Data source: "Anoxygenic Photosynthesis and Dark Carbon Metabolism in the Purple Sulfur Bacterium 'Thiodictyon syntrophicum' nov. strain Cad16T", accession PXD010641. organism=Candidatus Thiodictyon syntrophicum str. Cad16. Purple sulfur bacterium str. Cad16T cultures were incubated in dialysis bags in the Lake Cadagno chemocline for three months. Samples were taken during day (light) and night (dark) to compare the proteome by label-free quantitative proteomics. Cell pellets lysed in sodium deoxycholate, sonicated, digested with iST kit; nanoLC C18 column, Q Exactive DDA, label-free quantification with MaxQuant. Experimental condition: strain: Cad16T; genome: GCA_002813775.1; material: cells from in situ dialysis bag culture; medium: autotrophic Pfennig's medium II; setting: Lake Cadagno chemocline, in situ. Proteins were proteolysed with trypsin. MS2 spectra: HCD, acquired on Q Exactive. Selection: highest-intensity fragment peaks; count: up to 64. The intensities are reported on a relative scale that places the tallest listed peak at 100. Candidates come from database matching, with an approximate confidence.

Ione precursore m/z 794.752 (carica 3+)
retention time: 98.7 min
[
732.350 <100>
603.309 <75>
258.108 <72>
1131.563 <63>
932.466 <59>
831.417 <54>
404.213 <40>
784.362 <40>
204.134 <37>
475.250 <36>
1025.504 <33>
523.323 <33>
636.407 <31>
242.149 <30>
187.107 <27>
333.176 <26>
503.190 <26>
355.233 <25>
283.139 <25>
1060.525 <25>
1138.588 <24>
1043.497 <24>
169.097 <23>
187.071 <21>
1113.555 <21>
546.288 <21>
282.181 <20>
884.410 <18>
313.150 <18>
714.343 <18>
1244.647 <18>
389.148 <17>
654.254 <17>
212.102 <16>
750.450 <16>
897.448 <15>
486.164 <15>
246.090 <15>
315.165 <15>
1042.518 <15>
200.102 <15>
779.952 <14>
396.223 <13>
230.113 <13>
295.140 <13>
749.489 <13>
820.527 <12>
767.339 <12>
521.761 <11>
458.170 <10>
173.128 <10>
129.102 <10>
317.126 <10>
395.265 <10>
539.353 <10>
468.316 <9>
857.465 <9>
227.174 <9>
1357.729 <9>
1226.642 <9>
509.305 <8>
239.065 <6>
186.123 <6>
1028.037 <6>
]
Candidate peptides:
* ADAMNPAILQLIAQTVEGAAAEGK (prob. 99%)
Calculated monoisotopic mass: 2381.2261 Da
Matched intensity: 89%
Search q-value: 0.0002
Organism: Candidatus Thiodictyon
Peak labels: 129.10 [y1-H2O], 169.10 [internal PA], 186.12 [y2-H2O], 187.07 [b2], 187.11 [y2-NH3], 200.10 [internal AQ], 204.13 [y2], 212.10 [internal NP], 227.17 [internal IL], 230.11 [a3], 242.15 [internal LQ], 246.09 [internal MN], 258.11 [b3], 282.18 [internal PAI], 283.14 [internal NPA], 315.17 [y3-H2O], 317.13 [internal AMN], 333.18 [y3], 355.23 [internal ILQ], 389.15 [b4], 395.27 [internal PAIL], 396.22 [internal NPAI], 404.21 [y4], 468.32 [internal ILQL], 475.25 [y5], 486.16 [b5-NH3], 503.19 [b5], 521.76 [y11-H2O 2+], 523.32 [internal PAILQ], 546.29 [y6], 603.31 [y7], 636.41 [internal PAILQL], 654.25 [b7-NH3], 714.34 [y8-H2O], 732.35 [y8], 767.34 [b8-NH3], 784.36 [b8], 831.42 [y9], 897.45 [b9], 932.47 [y10], 1025.50 [b10], 1042.52 [y11-H2O], 1043.50 [y11-NH3], 1060.53 [y11], 1113.56 [y12-H2O], 1131.56 [y12], 1138.59 [b11], 1226.64 [y13-H2O], 1244.65 [y13], 1357.73 [y14]